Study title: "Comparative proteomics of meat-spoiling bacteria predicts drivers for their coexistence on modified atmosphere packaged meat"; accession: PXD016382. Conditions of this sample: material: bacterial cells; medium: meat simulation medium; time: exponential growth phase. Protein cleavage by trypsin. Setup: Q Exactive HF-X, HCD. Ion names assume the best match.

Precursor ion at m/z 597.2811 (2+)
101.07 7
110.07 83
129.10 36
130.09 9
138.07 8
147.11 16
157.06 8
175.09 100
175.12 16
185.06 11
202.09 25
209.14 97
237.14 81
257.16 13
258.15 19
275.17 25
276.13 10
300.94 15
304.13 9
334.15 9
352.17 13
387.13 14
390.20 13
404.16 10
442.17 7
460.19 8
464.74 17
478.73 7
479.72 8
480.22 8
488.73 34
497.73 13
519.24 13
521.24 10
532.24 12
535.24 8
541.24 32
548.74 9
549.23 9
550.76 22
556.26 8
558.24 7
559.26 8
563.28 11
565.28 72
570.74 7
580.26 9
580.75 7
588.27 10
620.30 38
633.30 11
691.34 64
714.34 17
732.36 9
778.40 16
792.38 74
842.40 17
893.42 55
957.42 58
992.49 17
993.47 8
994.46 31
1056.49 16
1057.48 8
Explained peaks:
y1 175.12
y7 842.40
y8 957.42
y9 1056.49
b2 237.14
b3 352.17
b4 480.22
y7-CH4SO 778.40
y8-CH4SO 893.42
y9-CH4SO 992.49
b3-H2O 334.15
a2 209.14
precursor-CH4SO²⁺ 565.28
imm Q 101.07
imm H 110.07
Proposed peptide: HVDQSFGM(ox)TR - 99%
PTMs: oxidation on M8; Molecular formula: C49H76N16O17S; Theoretical neutral mass: 1192.5295 Da; Error: +15.2 ppm; Matched intensity: 39%; Cleavages seen: 5 of 9; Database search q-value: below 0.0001; Observed mass: 1192.548 Da